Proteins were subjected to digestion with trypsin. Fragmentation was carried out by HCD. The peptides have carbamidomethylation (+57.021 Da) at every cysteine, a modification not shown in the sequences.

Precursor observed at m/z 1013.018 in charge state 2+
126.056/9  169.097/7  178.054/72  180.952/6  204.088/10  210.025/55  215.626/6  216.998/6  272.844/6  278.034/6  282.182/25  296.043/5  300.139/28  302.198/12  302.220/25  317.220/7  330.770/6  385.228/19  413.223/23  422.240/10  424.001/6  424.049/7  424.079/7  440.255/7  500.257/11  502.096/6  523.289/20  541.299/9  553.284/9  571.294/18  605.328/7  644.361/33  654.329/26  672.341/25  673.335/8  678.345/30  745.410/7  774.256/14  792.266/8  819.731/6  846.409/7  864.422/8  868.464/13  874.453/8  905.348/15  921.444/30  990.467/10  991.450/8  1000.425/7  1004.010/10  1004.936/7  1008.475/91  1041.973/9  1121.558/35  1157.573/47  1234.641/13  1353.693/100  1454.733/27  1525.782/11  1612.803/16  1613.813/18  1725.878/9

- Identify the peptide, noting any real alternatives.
  MPALSATPVPADETPETGLK - 99%

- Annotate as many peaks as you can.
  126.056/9[?]  169.097/7[?]  178.054/72[?]  180.952/6[?]  204.088/10[?]  210.025/55[?]  215.626/6[?]  216.998/6[?]  272.844/6[?]  278.034/6[?]  282.182/25[int. PAL]  296.043/5[?]  300.139/28[b3]  302.198/12[?]  302.220/25[?]  317.220/7[y3]  330.770/6[?]  385.228/19[a4]  413.223/23[b4]  422.240/10[?]  424.001/6[?]  424.049/7[?]  424.079/7[?]  440.255/7[int. PALSA]  500.257/11[b5]  502.096/6[?]  523.289/20[?]  541.299/9[int. PALSAT]  553.284/9[b6-H2O]  571.294/18[b6]  605.328/7[?]  644.361/33[y6]  654.329/26[b7-H2O]  672.341/25[b7]  673.335/8[?]  678.345/30[?]  745.410/7[y7]  774.256/14[?]  792.266/8[?]  819.731/6[?]  846.409/7[?]  864.422/8[?]  868.464/13[b9]  874.453/8[y8]  905.348/15[?]  921.444/30[?]  990.467/10[?]  991.450/8[?]  1000.425/7[?]  1004.010/10[p-H2O^2+]  1004.936/7[?]  1008.475/91[?]  1041.973/9[?]  1121.558/35[?]  1157.573/47[y11]  1234.641/13[?]  1353.693/100[y13]  1454.733/27[y14]  1525.782/11[y15]  1612.803/16[y16]  1613.813/18[y16 M+1]  1725.878/9[y17]

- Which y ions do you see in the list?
  y3, y6, y7, y8, y11, y13, y14, y15, y16 and y17.